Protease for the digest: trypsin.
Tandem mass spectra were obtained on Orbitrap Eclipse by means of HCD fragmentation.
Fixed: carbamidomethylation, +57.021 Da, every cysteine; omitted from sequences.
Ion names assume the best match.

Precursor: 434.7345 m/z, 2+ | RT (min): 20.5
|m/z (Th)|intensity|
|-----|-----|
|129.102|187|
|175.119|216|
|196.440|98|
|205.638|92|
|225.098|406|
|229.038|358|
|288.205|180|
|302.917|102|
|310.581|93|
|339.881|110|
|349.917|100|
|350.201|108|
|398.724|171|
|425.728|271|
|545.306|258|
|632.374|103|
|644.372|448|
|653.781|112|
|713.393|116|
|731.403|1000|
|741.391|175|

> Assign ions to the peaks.
175.119: y1
225.098: b2
288.205: y2
425.728: precursor-18^2
545.306: y5
644.372: y6
713.393: y7-18
731.403: y7

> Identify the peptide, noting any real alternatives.
HSVAGELR
Reliability: 99%